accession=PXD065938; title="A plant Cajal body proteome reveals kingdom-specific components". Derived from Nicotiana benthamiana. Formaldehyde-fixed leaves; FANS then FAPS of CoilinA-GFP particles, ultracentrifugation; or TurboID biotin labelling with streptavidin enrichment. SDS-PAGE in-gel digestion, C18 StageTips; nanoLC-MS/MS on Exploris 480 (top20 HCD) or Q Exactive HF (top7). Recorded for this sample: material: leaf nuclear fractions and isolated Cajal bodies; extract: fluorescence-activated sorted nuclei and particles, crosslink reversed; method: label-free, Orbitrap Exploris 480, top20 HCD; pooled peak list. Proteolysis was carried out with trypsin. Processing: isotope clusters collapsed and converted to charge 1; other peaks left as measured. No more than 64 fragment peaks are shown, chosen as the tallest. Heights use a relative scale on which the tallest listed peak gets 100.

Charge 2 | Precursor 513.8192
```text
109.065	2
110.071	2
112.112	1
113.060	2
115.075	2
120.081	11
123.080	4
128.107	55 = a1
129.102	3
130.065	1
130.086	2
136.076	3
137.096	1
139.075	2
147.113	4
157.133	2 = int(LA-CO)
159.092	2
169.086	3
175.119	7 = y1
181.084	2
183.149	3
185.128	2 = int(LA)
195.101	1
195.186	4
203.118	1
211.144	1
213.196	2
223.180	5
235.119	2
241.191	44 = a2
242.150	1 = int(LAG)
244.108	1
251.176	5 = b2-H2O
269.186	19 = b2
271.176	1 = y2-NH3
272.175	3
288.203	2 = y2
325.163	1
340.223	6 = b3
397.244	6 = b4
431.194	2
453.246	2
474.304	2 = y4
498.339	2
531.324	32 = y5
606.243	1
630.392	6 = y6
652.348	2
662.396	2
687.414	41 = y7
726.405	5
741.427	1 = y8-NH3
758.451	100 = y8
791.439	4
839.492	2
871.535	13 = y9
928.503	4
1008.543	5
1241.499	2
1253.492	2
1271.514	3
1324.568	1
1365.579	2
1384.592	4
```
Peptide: [Acetyl]-LLAGVGSVLR [very likely]
Mods: acetylation on the N-terminus
Theoretical neutral mass: 1025.6233 Da
Precursor error: +0.5 ppm
Intensity explained: 75%
Bond coverage: 8 of 9
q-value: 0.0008
Order taken from the database: S7-V8